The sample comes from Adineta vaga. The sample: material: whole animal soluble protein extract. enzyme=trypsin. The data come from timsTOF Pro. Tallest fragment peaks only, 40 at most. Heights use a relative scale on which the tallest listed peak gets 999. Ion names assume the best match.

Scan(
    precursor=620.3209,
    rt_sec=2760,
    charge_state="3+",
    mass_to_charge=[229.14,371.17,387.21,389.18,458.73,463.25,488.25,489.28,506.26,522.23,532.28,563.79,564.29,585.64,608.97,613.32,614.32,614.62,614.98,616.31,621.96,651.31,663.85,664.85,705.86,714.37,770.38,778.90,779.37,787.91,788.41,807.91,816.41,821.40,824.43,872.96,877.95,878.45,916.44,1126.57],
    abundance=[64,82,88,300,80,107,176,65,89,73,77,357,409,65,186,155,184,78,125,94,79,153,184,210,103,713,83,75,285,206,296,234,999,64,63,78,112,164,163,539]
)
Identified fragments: y4 at 463.25, y7 at 779.37, y8 at 916.44, y8^2+ at 458.73, y10 at 1126.57, y10^2+ at 563.79, y11^2+ at 613.32, y12^2+ at 663.85, y13^2+ at 714.37, y14^2+ at 787.91, y15^2+ at 816.41, y16^2+ at 872.96, y9-18^2+ at 506.26, y13-17^2+ at 705.86, y14-18^2+ at 778.90, y15-17^2+ at 807.91, b6-18 at 616.31, b10-17^2+ at 532.28, precursor-18^3+ at 614.32, y10^2+ 13C at 564.29, y14^2+ 13C at 788.41
Leading candidate: NLGFTTVPLHGQMSQTK, 0.99
Modified residues: none | Calculated mass: 1857.9407 Da | Share of listed intensity explained: 71% | Bonds covered: 10 of 16 | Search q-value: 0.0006